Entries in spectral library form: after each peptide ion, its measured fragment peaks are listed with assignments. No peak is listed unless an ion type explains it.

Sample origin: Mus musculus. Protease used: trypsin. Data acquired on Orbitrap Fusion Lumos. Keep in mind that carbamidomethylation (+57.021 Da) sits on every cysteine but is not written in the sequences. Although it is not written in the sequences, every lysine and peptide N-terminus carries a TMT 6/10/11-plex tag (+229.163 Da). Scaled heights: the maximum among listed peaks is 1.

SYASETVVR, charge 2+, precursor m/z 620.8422
136.08 <0.11> (immonium Y); 158.09 <0.16> (y1-NH3); 175.12 <0.82> (y1)
230.17 <1.00> (whole tag); 257.16 <0.18> (y2-NH3); 274.19 <0.07> (y2)
289.21 <0.17> (a1); 317.20 <0.22> (b1); 474.30 <0.24> (y4)
480.27 <0.17> (b2); 551.30 <0.25> (b3); 638.34 <0.22> (b4)
739.38 <0.08> (a5); 761.41 <0.11> (y7); 767.38 <0.39> (b5)
840.43 <0.09> (a6); 850.41 <0.20> (b6-H2O); 868.42 <0.38> (b6)
967.49 <0.09> (b7)
Reliability: confident, 99%

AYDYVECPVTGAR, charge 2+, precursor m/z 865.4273
133.04 <0.16> (immonium C(cam)); 136.08 <0.28> (immonium Y); 158.09 <0.15> (y1-NH3)
159.08 <0.07> (int. TG); 169.13 <0.19> (int. PV-CO); 175.12 <0.41> (y1)
197.13 <0.13> (int. PV); 230.17 <1.00> (whole tag); 273.21 <0.34> (a1)
279.10 <0.07> (int. YD); 290.08 <0.09> (int. EC); 298.18 <0.08> (int. PVT)
301.21 <0.41> (b1); 303.18 <0.08> (y3); 357.16 <0.13> (int. CPV)
387.20 <0.14> (y4-NH3); 404.23 <0.07> (y4); 436.28 <0.07> (a2)
442.16 <0.09> (int. YDY); 464.27 <0.10> (b2); 579.30 <0.85> (b3)
583.32 <0.08> (y6-NH3); 600.35 <0.18> (y6); 714.37 <0.07> (a4)
742.36 <0.47> (b4); 760.38 <0.25> (y7); 841.43 <0.33> (b5)
889.42 <0.07> (y8); 970.47 <0.23> (b6); 1102.51 <0.07> (a7)
1130.50 <0.11> (b7); 1151.55 <0.31> (y10); 1266.58 <0.07> (y11)
Reliability: confident, 99%